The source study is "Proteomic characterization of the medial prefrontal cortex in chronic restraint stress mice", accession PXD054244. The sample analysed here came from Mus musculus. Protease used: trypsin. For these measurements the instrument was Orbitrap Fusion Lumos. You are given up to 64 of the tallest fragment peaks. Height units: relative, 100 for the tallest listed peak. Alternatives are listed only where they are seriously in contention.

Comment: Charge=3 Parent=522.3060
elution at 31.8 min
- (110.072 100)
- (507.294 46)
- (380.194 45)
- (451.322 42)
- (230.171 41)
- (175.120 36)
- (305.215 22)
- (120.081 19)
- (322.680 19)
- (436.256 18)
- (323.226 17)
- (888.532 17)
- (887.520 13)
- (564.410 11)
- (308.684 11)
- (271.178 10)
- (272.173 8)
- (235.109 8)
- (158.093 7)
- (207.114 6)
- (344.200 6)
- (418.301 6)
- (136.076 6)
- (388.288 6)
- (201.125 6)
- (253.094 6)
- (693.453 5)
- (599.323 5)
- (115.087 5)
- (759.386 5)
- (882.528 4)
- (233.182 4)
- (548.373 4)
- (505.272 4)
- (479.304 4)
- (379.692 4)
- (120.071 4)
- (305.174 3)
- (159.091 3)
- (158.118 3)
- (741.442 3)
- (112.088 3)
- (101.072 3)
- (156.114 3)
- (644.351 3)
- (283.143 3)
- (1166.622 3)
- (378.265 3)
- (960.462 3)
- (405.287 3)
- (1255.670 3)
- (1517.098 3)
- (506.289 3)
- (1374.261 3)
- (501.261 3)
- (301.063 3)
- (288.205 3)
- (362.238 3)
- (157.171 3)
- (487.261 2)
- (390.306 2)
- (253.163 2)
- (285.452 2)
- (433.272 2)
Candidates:
1) (+304.21)-MAHDLEIK(+304.21) - very high, 99%
Calculated monoisotopic mass: 1563.8940 Da
Mass error: +1.4 ppm
Intensity explained: 50%
Bonds covered: 7 of 7
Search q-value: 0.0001
Source protein: Family with sequence similarity 184, member A (Fam184a, E9PW83)
Protein positions: 636-643
Stretches of unproven order: none
Ion assignments: immonium H at 110.072; b2 at 507.294; b4²⁺ at 380.194; y1 at 451.322; tag ion at 305.215; b3²⁺ at 322.680; b1 at 436.256; y2 at 564.410; HD internal at 253.094; y3 at 693.453; b4 at 759.386; a2 at 479.304; b3 at 644.351; b6²⁺ at 501.261